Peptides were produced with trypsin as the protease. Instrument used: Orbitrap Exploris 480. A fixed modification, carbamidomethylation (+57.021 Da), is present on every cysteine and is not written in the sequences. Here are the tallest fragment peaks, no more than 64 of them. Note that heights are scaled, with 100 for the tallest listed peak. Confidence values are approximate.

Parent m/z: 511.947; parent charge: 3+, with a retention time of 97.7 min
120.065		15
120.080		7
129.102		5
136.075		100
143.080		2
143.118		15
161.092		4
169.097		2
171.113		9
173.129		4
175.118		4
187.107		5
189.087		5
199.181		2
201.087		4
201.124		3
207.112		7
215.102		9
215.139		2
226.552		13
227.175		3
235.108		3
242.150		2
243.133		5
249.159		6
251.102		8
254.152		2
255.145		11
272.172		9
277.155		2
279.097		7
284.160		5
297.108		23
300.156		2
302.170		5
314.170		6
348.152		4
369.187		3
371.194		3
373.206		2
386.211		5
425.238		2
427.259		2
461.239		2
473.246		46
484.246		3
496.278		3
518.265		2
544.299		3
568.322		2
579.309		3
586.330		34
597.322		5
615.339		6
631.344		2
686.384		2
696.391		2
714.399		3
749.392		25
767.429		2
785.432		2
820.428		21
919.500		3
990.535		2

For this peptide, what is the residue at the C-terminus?
Arginine, written R.

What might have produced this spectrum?
* TSILEAVAYLSNPR | 99%

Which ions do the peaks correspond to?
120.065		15 ?
120.080		7 ?
129.102		5 ?
136.075		100 immonium Y
143.080		2 ?
143.118		15 internal AV-28
161.092		4 a2
169.097		2 ?
171.113		9 internal AV
173.129		4 internal SI-28
175.118		4 y1
187.107		5 ?
189.087		5 b2
199.181		2 internal IL-28
201.087		4 internal EA
201.124		3 internal SI
207.112		7 internal AY-28
215.102		9 ?
215.139		2 internal LE-28
226.552		13 ?
227.175		3 internal IL
235.108		3 internal AY
242.150		2 internal AVA
243.133		5 internal LE
249.159		6 internal YL-28
251.102		8 ?
254.152		2 ?
255.145		11 y2-17
272.172		9 y2
277.155		2 internal YL
279.097		7 ?
284.160		5 b3-18
297.108		23 ?
300.156		2 internal EAV
302.170		5 b3
314.170		6 internal LEA
348.152		4 ?
369.187		3 y3-17
371.194		3 internal EAVA
373.206		2 ?
386.211		5 y3
425.238		2 ?
427.259		2 ?
461.239		2 ?
473.246		46 y4
484.246		3 ?
496.278		3 ?
518.265		2 ?
544.299		3 b5
568.322		2 y5-18
579.309		3 ?
586.330		34 y5
597.322		5 b6-18
615.339		6 b6
631.344		2 ?
686.384		2 ?
696.391		2 b7-18
714.399		3 b7
749.392		25 y6
767.429		2 b8-18
785.432		2 b8
820.428		21 y7
919.500		3 y8
990.535		2 y9

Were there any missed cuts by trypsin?
Count: 0.